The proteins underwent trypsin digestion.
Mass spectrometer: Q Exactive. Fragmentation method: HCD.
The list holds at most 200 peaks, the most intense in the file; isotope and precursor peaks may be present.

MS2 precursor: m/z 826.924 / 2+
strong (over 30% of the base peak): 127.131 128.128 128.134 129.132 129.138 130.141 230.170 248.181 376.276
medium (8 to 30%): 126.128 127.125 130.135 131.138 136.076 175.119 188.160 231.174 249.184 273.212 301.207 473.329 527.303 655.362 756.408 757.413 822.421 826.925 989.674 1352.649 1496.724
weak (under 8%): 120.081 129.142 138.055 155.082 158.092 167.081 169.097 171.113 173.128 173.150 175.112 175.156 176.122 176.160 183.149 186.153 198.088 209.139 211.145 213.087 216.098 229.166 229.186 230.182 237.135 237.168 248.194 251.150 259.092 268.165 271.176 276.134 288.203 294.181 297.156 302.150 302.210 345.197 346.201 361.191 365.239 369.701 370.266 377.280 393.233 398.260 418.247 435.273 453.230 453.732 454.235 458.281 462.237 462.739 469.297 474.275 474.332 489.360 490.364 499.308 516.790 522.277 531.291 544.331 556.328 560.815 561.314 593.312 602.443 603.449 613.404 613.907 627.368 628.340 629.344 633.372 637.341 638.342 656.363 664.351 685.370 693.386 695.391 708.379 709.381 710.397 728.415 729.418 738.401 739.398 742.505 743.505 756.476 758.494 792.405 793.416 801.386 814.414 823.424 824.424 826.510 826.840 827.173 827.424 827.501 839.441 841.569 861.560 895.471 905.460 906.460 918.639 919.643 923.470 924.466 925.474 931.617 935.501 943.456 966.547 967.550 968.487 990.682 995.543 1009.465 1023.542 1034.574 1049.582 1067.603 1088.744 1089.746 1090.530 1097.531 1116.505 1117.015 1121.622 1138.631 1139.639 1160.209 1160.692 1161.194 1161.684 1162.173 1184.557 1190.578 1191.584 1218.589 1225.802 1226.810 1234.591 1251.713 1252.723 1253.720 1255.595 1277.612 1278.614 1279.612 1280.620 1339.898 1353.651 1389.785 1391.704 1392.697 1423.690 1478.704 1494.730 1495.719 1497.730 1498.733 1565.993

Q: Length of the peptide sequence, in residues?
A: 12 amino acid residues.

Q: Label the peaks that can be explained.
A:
- 175.119: y1
- 288.203: y2
- 435.273: y3
- 710.397: y5
- 839.441: y6
- 968.487: y7
- 1097.531: y8
- 1184.557: y9
- 1255.595: y10
- 1352.649: y11
- 301.207: b1
- 398.260: b2
- 469.297: b3
- 556.328: b4
- 685.370: b5
- 814.414: b6
- 943.456: b7
- 1090.530: b8
- 1218.589: b9
- 158.092: y1-17
- 271.176: y2-17
- 418.247: y3-17
- 822.421: y6-17
- 273.212: a1
- 370.266: a2
- 826.925: precursor^2
- 120.081: imm. F
- 230.170: tag ion
- 126.128: reporter
- 127.125: reporter
- 127.131: reporter
- 128.128: reporter
- 128.134: reporter
- 129.132: reporter
- 129.138: reporter
- 129.142: reporter
- 130.135: reporter
- 130.141: reporter
- 131.138: reporter
- 176.122: y1+i
- 231.174: tag ion+i
- 302.210: b1+i
- 823.424: y6-17+i
- 824.424: y6-17+2i
- 827.424: precursor^2+i
- 1353.651: y11+i

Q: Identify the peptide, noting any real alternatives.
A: [TMT6plex]-APASEEEFQFLR
Assignment confidence: very strong, 99%

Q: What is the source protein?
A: Protein PML (PML, P29590), residues 45 to 56.